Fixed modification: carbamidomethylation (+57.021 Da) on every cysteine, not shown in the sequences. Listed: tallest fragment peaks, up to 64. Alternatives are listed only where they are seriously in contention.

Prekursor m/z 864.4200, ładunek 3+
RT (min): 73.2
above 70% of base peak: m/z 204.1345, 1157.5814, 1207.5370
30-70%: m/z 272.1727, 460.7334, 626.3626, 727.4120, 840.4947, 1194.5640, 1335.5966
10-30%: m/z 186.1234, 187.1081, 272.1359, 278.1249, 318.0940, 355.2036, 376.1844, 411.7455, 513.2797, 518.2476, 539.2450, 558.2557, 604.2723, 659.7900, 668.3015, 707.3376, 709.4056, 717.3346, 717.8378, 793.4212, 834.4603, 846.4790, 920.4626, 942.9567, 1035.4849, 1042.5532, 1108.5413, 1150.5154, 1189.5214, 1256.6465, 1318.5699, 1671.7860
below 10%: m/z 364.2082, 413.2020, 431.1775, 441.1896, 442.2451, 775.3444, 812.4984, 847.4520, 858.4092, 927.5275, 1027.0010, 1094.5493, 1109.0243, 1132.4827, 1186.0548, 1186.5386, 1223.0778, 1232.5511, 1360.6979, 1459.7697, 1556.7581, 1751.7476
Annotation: 204.1345: y2 +GK; 376.1844: y4 +GD; 539.2450: y5 +Y; 707.3376: y7 +PA; 920.4626: y9 +GR; 460.7334: y9++; 1035.4849: y10 +D; 518.2476: y10++; 1150.5154: y11 +D; 1207.5370: y12 +G; 604.2723: y12++; 1335.5966: y13 +Q; 668.3015: y13++; 717.8378: y14++ +V; 775.3444: y15++ +D; 1751.7476: y17 +SN[Deamidated]; 272.1359: b2 +RD; 442.2451: b4 +GL; 513.2797: b5 +A; 626.3626: b6 +L; 727.4120: b7 +T; 364.2082: b7++; 840.4947: b8 +L; 927.5275: b9 +S; 1042.5532: b10 +N[Deamidated]; 1157.5814: b11 +D; 1256.6465: b12 +V; 1556.7581: b15 +QGD; 1671.7860: b16 +D; 942.9567: b18++ +GR; 1027.0010: b20++ +PA; 1108.5413: b21++ +Y; 1194.5640: b23++ +GD; 1223.0778: b24++ +G; 186.1234: y2-H2O; 187.1081: y2-NH3; 1189.5214: y12-H2O; 1318.5699: y13-NH3; 659.7900: y13-NH3++; 709.4056: b7-H2O; 355.2036: b7-H2O++; 411.7455: b8-H2O++; 1186.0548: b23-NH3++; 812.4984: a8; 858.4092: precursor-H2O+++; 318.0940: internal-SN[Deamidated]D; 431.1775: internal-LSN[Deamidated]D
Sequence: RDGLALTLSN[Deamidated]DVQGDDGRPAYGDGK 0.99
Mods: deamidation on N10
Mass error: +4.7 ppm
Backbone bonds with an ion: 19 of 24
Order not fixed by the main ion series: R1-D2, G3-L4, G17-R18, P19-A20, G22-D23

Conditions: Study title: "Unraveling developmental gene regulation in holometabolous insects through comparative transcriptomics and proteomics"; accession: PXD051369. The specimen is from Bombyx mori. Experimental condition: material: whole animal; time: egg, freshly laid (white); stage: egg. Proteins were cut into peptides with trypsin. Instrument: Orbitrap Exploris 480, HCD.